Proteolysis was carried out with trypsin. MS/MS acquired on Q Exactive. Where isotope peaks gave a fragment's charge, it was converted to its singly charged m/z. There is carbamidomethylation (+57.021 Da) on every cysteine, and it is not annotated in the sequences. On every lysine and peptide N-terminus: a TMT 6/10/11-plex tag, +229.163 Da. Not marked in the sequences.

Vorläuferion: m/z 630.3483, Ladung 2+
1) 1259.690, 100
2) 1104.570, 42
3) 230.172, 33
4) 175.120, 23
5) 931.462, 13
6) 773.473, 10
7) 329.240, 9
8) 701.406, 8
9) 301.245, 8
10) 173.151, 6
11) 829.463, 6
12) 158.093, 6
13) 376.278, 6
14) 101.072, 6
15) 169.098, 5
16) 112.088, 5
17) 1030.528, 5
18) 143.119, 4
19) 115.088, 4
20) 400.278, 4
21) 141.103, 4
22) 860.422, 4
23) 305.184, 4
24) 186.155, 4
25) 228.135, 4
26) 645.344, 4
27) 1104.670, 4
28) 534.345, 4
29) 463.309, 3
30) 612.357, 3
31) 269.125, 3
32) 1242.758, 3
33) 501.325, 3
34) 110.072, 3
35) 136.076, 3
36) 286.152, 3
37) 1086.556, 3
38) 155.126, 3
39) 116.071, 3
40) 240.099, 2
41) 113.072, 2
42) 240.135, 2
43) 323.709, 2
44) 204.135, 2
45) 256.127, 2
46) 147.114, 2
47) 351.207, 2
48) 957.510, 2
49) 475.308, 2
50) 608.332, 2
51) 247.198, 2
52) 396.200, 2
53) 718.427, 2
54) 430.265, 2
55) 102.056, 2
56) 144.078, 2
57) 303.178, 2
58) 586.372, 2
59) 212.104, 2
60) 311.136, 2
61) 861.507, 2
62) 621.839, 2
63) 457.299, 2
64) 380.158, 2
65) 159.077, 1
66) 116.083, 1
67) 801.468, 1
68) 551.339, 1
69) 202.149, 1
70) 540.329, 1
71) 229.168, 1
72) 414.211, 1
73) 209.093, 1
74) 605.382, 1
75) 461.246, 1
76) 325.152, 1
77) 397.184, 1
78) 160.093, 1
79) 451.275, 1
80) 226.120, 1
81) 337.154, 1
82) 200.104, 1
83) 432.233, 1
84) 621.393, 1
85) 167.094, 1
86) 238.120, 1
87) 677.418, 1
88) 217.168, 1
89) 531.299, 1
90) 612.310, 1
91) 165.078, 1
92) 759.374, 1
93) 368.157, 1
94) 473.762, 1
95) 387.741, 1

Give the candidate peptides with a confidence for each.
- VATEAQQQR: 0.99

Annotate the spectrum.
175.120  y1+
303.178  y2+
759.374  y6+
860.422  y7+
931.462  y8+
329.240  b1+
400.278  b2+
501.325  b3+
701.406  b5+
829.463  b6+
158.093  y1-NH3+
286.152  y2-NH3+
414.211  y3-NH3+
612.357  b4-H2O+
301.245  a1+
801.468  a6+
621.839  precursor-NH3++
1259.690  precursor+
101.072  Imm-Q
102.056  Imm-E
112.088  Imm-R-NH3
230.172  whole tag

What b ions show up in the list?
b1, b2, b3, b5 and b6.

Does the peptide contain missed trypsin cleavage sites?
No missed sites.